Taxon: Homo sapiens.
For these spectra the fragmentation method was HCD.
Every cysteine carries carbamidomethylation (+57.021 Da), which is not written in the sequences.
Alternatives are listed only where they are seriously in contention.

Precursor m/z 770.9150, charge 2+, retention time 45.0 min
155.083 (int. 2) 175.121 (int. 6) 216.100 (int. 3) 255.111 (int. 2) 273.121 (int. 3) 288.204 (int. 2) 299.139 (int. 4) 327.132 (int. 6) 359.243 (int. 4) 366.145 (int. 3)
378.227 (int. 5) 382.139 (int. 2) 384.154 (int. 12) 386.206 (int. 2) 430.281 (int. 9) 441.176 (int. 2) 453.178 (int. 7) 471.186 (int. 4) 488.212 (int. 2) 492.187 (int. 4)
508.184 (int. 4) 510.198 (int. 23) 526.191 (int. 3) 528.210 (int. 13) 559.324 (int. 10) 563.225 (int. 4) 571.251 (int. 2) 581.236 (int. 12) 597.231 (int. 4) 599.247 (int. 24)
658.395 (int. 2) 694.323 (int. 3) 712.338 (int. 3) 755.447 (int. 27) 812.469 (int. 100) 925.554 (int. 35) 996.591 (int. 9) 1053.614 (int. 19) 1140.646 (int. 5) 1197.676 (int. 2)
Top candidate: QGSAGSGAIGPVEAAIR - high, 99%
Modifications: none
Theoretical neutral mass: 1539.8005 Da
Matched intensity: 78%
Bonds covered: 14 of 16
Protein: BolA-like protein 1 (BOLA1, Q9Y3E2)
Position in protein: 21-37
Neutral mass: 1539.815 Da
Fragment matches:
m/z 175.121: y1
m/z 288.204: y2
m/z 359.243: y3
m/z 430.281: y4
m/z 559.324: y5
m/z 658.395: y6
m/z 755.447: y7
m/z 812.469: y8
m/z 925.554: y9
m/z 996.591: y10
m/z 1053.614: y11
m/z 1140.646: y12
m/z 1197.676: y13
m/z 273.121: b3
m/z 488.212: b6
m/z 255.111: b3-H2O
m/z 327.132: b4-NH3
m/z 384.154: b5-NH3
m/z 471.186: b6-NH3
m/z 528.210: b7-NH3
m/z 599.247: b8-NH3
m/z 712.338: b9-NH3
m/z 155.083: int GP
m/z 216.100: int GSA